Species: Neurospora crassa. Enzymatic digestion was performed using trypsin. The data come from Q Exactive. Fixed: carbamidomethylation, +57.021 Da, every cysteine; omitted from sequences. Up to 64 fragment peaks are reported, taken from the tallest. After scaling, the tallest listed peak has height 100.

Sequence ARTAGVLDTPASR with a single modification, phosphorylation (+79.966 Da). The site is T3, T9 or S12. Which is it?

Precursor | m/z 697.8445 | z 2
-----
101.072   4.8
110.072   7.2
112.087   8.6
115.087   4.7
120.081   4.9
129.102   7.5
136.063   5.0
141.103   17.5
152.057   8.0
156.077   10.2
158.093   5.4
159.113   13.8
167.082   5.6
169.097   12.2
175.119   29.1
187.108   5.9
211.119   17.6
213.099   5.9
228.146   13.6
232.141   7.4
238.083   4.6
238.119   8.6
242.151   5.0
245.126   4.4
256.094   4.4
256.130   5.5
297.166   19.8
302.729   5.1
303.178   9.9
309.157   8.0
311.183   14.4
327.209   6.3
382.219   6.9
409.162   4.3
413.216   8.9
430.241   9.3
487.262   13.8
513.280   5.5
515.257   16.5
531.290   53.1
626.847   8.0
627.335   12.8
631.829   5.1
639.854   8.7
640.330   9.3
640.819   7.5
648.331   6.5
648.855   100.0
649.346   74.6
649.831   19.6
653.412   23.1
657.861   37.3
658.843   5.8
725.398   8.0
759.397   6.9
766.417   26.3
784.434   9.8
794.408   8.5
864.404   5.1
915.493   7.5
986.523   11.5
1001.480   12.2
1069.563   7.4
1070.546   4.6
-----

The modification is assigned to T3: ART(+79.97)AGVLDTPASR. Placement on T3 fits y5 at 531.290, y9 at 915.493 and y10 at 986.523; placement on T9 does not. The signal assigned to y4 at 430.241, y5 at 531.290 and y10 at 986.523 is compatible with T3 and not with S12.

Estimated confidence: secure, 99%
Ions assigned: precursor-H3PO4++ = 648.855; y5 = 531.290; y1 = 175.119; b8-H3PO4 = 766.417; b2-NH3 = 211.119; int. PA-CO = 141.103; b3-H3PO4 = 311.183; b2 = 228.146; int. PA = 169.097; y10 = 986.523; y4 = 430.241; y4-NH3 = 413.216; imm. R-NH3 = 112.087; int. PAS-H2O = 238.119; y9 = 915.493; y11-H3PO4 = 1069.563; b4-H3PO4 = 382.219; y7 = 759.397; y5-H2O = 513.280; int. PAS = 256.130; y1-NH3 = 158.093; b8 = 864.404; y2-NH3 = 245.126; b3 = 409.162